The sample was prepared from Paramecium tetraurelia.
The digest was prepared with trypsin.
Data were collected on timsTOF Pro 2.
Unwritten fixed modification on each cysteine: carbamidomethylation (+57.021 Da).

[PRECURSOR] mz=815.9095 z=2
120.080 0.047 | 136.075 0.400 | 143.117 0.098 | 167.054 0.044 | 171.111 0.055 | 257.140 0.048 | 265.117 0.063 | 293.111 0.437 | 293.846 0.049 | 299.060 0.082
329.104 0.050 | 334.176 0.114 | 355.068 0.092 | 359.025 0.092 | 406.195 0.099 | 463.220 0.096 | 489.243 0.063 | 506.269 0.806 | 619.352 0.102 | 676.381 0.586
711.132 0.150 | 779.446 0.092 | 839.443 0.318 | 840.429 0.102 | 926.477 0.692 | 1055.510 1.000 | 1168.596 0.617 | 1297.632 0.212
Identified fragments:
1055.510  y9
506.269  y4
926.477  y8
1168.596  y10
676.381  y6
293.111  internal-YE
136.075  immonium Y
839.443  y7
1297.632  y11
334.176  b3
619.352  y5
406.195  internal-YEL
143.117  a2
463.220  b4
265.117  internal-YE-CO
489.243  y4-NH3
171.111  b2
120.080  immonium F
Ranked matches:
* AVYELESYGLPFSR (very strong)
Modified residues: none
Monoisotopic mass: 1629.8039 Da
Explained intensity: 88%
Cleavages seen: 9 of 13
Residues whose order the peaks leave open: A1-V2, P11-R14